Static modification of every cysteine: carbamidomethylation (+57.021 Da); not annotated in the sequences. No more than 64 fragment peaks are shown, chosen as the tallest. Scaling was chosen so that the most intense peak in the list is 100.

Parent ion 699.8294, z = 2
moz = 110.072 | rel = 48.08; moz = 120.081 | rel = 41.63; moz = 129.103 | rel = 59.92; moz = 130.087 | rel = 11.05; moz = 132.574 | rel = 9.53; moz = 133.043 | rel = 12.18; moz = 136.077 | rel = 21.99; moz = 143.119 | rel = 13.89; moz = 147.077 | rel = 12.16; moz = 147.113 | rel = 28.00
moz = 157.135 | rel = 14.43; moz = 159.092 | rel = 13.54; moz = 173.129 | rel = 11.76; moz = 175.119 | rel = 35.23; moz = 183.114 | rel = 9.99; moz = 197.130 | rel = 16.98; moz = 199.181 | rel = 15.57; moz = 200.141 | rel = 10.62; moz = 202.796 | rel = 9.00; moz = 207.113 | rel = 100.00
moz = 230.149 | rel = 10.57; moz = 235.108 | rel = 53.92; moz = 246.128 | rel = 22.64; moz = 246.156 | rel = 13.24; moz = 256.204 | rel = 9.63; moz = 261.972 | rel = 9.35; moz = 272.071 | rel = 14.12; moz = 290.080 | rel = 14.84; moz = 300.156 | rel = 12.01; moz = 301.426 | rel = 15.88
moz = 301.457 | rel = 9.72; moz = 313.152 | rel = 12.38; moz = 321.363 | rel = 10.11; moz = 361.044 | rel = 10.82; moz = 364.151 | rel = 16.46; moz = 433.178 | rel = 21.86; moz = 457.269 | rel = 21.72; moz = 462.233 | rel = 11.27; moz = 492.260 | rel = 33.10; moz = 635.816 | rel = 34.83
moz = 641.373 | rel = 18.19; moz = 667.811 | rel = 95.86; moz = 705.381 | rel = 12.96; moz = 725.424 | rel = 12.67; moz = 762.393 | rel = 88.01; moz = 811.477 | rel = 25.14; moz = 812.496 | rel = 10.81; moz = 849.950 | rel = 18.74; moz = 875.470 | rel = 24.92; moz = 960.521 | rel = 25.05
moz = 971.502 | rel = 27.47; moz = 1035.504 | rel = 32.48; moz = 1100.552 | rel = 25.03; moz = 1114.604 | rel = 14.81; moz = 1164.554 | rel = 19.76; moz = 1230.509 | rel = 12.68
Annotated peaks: y1 = 175.12 | y4 = 492.26 | y6 = 705.38 | y7 = 762.39 | y8 = 875.47 | y9 = 1035.50 | y10 = 1164.55 | b2 = 235.11 | b3 = 364.15 | y6-CH4SO = 641.37 | y8-CH4SO = 811.48 | y10-CH4SO = 1100.55 | a2 = 207.11 | Imm-F = 120.08 | Imm-C(cam) = 133.04
Assignment: SFECIGNVGIM[Oxidation]R, probability 0.99
Modified residues: oxidation on M11 | Formula: C58H95N17O19S2 | Theoretical neutral mass: 1397.6432 Da | Cleavages seen: 7 of 11 | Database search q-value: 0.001 | From protein: S-(hydroxymethyl)glutathione dehydrogenase (adh5, Q6NXA6) | Residues: 267-278

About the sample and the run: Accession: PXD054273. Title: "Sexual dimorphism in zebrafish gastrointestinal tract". The sample was sourced from Danio rerio. Conditions of this sample: material: gastrointestinal tract. The digesting enzyme was trypsin. Acquired on Q Exactive HF with HCD.